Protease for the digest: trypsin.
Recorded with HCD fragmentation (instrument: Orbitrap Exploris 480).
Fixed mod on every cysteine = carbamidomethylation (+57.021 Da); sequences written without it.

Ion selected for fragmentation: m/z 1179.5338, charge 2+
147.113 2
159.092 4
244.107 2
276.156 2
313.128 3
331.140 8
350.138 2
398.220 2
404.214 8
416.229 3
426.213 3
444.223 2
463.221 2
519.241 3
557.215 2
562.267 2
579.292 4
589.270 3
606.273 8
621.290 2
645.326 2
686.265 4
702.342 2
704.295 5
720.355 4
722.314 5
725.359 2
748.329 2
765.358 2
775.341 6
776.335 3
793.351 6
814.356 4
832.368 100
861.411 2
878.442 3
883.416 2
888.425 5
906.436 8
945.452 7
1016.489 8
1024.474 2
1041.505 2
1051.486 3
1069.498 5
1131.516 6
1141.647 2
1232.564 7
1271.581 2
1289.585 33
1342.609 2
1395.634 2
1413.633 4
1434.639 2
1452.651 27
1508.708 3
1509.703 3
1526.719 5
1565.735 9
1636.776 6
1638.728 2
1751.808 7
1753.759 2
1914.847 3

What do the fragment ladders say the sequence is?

The 2+ precursor ion, m/z 1179.5338, has neutral mass 2357.053 Da.

Starting from water plus a proton (19.018), the y series reads from the C-terminus:
y1 147.113: +128.095 = K
y2 276.156: +129.043 = E
y 404.214: +128.058 = tentatively Q, or A + G, order unknown
y 519.241: +115.027 = D
y 606.273: +87.032 = S
y 832.368: +226.095 = tentatively E + P, order unknown
y 945.452: +113.084 = L/I
y 1016.489: +71.037 = A
y 1131.516: +115.027 = D
y 1232.564: +101.048 = T
y 1289.585: +57.021 = G
y 1452.651: +163.066 = Y
y 1565.735: +113.084 = L/I
y 1636.776: +71.041 = A
y 1751.808: +115.032 = D
Remaining mass between the last y ion and MH+: 606.25 = unidentified residues

Start at 1.007 (a proton) and follow the b series from the N-terminus:
b2 244.107: +243.100 = tentatively D + Q, or E + N, or G + W, order unknown
b3 331.140: +87.033 = S
b4 444.223: +113.083 = L/I
b6 722.314: +278.091 = tentatively D + Y, or F + M, or M + M(+15.99), order unknown
b7 793.351: +71.037 = A
b8 906.436: +113.085 = L/I
b9 1069.498: +163.062 = Y
b 1413.633: +344.135 = unidentified residues
b 1526.719: +113.086 = L/I

b 444.223 plus y 1751.808 differs from the neutral mass plus two protons by 163.04 = Y

These singly charged ions give only part of the sequence: (243.100 Da)SLYDALYGTDAL(226.095 Da)SD(128.058 Da)EK. Each L may be isoleucine.

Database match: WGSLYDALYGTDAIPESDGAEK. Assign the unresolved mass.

243.100: WG, 243.101 by calculation
226.095: PE, 226.095 by calculation
128.058: GA, 128.059 by calculation
Whole peptide: calculated 2357.070 Da, measured 2357.053.

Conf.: 90%
Marked peaks:
- y1, 147.113
- W immonium, 159.092
- b2, 244.107
- y2, 276.156
- b3-H2O, 313.128
- b3, 331.140
- y4, 404.214
- a4, 416.229
- b4-H2O, 426.213
- b4, 444.223
- LYDA internal, 463.221
- y5, 519.241
- y6, 606.273
- b6, 722.314
- a7, 765.358
- b7-H2O, 775.341
- b7, 793.351
- y8-H2O, 814.356
- y8, 832.368
- a8, 878.442
- b8-H2O, 888.425
- b8, 906.436
- y9, 945.452
- y10, 1016.489
- a9, 1041.505
- b9-H2O, 1051.486
- b9, 1069.498
- y11, 1131.516
- y12, 1232.564
- y13-H2O, 1271.581
- y13, 1289.585
- b13-H2O, 1395.634
- b13, 1413.633
- y14-H2O, 1434.639
- y14, 1452.651
- b14-H2O, 1508.708
- b14-H2O 13C, 1509.703
- b14, 1526.719
- y15, 1565.735
- y16, 1636.776
- y17, 1751.808
- y18, 1914.847